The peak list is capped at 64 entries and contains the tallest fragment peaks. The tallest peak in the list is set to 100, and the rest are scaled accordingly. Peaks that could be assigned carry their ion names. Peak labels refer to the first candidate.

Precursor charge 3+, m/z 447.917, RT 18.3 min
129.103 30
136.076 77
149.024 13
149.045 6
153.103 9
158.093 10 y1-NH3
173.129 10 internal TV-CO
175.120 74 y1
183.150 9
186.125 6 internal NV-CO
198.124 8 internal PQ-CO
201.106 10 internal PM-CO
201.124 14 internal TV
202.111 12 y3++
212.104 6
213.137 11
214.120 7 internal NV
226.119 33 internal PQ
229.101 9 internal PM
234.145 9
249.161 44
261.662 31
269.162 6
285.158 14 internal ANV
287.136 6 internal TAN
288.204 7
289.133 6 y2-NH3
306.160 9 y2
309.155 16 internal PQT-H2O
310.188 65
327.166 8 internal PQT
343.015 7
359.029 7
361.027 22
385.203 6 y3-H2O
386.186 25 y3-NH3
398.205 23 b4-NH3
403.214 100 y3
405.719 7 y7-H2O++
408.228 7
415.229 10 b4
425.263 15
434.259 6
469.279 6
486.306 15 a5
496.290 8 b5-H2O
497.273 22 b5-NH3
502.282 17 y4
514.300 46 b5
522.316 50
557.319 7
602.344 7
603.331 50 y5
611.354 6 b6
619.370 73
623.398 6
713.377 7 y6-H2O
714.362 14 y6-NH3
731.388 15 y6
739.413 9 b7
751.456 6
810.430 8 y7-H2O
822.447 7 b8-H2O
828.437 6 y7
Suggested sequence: KTANVPQTVPMR (very strong)
Modifications: none
Elemental formula: C57H100N18O17S
Matched intensity: 55%
Bonds covered: 8 of 11
Source protein: Transcriptional coactivator YAP1 (YAP1, P46937)
Location: 76-87
Protein's organism: Homo sapiens
Neutral mass: 1340.729 Da
Cleavage: one end was not made by the enzyme

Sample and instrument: Organism: Homo sapiens. The sample: strain: HEK293T; material: cells; genotype: Flag-YAP with HA-TAK1 kinase-dead overexpression; extract: anti-Flag immunoprecipitate (YAP). Proteins were subjected to digestion with trypsin. Acquisition: HCD on LTQ Orbitrap Elite.